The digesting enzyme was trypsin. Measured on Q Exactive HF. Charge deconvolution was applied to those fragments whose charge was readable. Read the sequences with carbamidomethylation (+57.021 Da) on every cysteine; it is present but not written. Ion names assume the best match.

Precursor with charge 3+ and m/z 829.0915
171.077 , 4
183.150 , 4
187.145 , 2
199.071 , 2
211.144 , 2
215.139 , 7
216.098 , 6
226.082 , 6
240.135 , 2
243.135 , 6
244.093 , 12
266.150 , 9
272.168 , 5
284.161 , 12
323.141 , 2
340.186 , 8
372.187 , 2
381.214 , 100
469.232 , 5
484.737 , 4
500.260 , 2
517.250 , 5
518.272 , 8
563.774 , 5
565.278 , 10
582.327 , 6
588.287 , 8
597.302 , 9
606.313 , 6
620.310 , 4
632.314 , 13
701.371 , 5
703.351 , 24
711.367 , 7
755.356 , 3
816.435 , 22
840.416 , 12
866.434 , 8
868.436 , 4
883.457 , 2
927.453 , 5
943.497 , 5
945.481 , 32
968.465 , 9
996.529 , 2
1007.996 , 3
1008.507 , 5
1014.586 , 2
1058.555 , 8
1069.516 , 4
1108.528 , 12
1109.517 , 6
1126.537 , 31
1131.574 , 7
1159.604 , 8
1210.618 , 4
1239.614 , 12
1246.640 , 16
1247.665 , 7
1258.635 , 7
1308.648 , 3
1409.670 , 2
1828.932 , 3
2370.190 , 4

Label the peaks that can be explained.
284.161	y3
381.214	y4
518.272	y5
632.314	y6
703.351	y7
816.435	y8
945.481	y9
1058.555	y10
1159.604	y11
1246.640	y12
244.093	b2
372.187	b3
582.327	b5
711.367	b6
840.416	b7
968.465	b8
484.737	b8++
1069.516	b9
1126.537	b10
563.774	b10++
1239.614	b11
620.310	b11++
2370.190	b22
266.150	y3-H2O
226.082	b2-H2O
1108.528	b10-H2O
1109.517	b10-NH3
1308.648	b12-H2O
216.098	a2
183.150	int PI-CO
187.145	int TL-CO
211.144	int PI
215.139	int TL
243.135	int IE
340.186	int PIE
469.232	int PIEE

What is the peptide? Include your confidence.
NEKPIEEQTGISTLEIANHPPAP
Assignment confidence: near certain
Close rivals: none close

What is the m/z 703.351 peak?
For m/z 703.351, the assignment is y7: the last 7 residues (ANHPPAP), charge 1+.